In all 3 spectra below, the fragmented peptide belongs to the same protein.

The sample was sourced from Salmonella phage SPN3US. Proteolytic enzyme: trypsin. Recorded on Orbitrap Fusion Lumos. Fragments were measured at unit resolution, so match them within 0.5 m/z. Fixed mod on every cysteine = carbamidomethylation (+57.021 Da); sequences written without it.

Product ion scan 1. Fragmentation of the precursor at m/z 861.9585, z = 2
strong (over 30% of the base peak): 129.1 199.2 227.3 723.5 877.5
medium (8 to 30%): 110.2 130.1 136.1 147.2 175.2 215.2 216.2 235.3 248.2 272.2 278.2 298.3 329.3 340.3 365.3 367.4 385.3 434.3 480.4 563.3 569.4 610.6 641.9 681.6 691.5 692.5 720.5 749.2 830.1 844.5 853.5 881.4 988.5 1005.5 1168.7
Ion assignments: 129.1: y1-H2O, 136.1: immonium Y, 147.2: y1, 199.2: a2, 227.3: b2, 248.2: y2, 340.3: b3, 434.3: y3, 563.3: y4, 641.9: y10 2+, 691.5: y5, 692.5: y11 2+, 749.2: y12 2+, 877.5: y7, 1005.5: y8, 1168.7: y9
Match: LLITNYQGEKEWTK
Match confidence: 99%
Not ruled out: -

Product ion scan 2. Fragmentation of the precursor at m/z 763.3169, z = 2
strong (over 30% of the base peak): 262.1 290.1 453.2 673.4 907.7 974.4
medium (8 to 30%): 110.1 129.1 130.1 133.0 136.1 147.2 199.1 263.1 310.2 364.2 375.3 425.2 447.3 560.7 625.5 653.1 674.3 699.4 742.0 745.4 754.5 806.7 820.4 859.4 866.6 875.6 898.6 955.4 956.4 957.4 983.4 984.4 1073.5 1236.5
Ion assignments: 110.1: immonium H, 129.1: y1-H2O, 130.1: y1-NH3, 133.0: a1, 136.1: immonium Y, 147.2: y1, 262.1: a2, 290.1: b2, 310.2: y2, 425.2: a3, 447.3: y3, 453.2: b3, 673.4: y5, 674.3: y5 isotope, 754.5: parent-H2O 2+, 859.4: y7, 957.4: y8-NH3, 974.4: y8, 1073.5: y9, 1236.5: y10
Match: CEYVDADPEHYK
Match confidence: 99%
Not ruled out: -

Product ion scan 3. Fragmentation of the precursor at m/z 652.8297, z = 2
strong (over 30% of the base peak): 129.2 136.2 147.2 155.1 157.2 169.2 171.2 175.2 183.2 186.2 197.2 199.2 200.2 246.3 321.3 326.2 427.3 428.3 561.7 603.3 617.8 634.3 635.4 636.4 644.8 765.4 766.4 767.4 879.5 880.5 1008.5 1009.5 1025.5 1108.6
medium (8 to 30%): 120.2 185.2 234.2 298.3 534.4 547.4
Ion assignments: 157.2: y1-H2O, 171.2: a2, 175.2: y1, 199.2: b2, 298.3: b3, 427.3: b4, 547.4: y5, 634.3: y6, 765.4: y7
Match: TPVELMSSVADR
Match confidence: 99%
Not ruled out: -

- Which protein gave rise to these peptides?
  DNA-directed RNA polymerase (SPN3US_0034, G5DEC7).

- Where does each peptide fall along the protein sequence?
  TPVELMSSVADR (3-14), CEYVDADPEHYK (279-290), LLITNYQGEKEWTK (594-607).

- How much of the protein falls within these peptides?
  Residues covered: 38; residues in the protein: 745; coverage: 5%.